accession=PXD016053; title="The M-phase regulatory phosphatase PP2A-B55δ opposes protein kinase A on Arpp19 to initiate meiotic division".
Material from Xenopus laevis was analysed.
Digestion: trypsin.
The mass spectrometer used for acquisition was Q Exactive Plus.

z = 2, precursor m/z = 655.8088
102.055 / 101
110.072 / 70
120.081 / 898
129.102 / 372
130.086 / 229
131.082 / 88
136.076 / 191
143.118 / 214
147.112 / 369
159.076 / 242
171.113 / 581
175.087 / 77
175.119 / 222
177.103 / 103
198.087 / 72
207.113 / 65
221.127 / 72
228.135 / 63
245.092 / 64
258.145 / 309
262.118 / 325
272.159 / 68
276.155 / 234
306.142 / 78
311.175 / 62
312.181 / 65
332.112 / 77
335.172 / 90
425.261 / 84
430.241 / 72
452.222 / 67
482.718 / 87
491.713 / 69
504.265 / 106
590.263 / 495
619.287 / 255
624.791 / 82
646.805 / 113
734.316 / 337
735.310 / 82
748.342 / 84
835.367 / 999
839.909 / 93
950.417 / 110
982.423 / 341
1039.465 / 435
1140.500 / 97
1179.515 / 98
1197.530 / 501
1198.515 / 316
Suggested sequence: IGTGFTDDDLEK
Probability: 99%
Theoretical neutral mass: 1309.6038 Da; Residues whose order the peaks leave open: D9-L10
Assignments:
147.112 y1
276.155 y2
504.265 y4
619.287 y5
734.316 y6
835.367 y7
982.423 y8
491.713 y8^2+
1039.465 y9
1140.500 y10
1197.530 y11
171.113 b2
272.159 b3
129.102 y1-H2O
130.086 y1-NH3
258.145 y2-H2O
482.718 y8-H2O^2+
1179.515 y11-H2O
590.263 y11-H2O^2+
311.175 b4-H2O
143.118 a2
646.805 prec-H2O^2+
131.082 internal GT-CO
159.076 internal GT
306.142 internal TGF
102.055 E immonium
120.081 F immonium